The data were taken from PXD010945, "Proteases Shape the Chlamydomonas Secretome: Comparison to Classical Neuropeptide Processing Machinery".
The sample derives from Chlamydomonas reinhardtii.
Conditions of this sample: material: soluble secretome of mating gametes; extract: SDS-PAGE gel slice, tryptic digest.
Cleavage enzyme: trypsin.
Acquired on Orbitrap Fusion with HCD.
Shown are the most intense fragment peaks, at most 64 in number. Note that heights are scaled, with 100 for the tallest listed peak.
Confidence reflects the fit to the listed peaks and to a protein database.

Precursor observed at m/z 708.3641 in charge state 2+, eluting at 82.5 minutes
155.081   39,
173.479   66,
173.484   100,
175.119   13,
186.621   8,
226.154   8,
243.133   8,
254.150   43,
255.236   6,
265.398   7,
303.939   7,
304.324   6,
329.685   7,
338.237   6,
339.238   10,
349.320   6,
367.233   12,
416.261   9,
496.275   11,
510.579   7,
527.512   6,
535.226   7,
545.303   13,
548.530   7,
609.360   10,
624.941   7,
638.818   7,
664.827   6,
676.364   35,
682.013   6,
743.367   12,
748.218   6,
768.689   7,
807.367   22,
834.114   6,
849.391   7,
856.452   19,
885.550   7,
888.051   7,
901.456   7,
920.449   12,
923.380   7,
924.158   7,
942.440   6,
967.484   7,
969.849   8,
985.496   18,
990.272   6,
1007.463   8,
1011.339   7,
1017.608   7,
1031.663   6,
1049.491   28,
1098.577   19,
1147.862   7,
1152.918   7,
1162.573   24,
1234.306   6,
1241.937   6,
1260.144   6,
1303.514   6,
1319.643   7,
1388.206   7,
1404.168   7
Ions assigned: 254.150 b3+, 155.081 b2+, 676.364 precursor-CH4SO++, 1049.491 y9+, 1162.573 y10+, 807.367 y7+, 1098.577 y10-CH4SO+, 856.452 y8-CH4SO+, 985.496 y9-CH4SO+, 175.119 y1+, 545.303 y5+, 920.449 y8+, 367.233 b4+, 743.367 y7-CH4SO+, 496.275 b5+, 339.238 a4+, 609.360 b6+, 416.261 y4+, 226.154 a3+
Call: PGVLELM(ox)DEGLAR
How sure: confident, 99%
Alternatives: none found
Modified residues: oxidation on M7
Precursor error: +0.7 ppm
Intensity explained: 44%
Backbone bonds with an ion: 8 of 12
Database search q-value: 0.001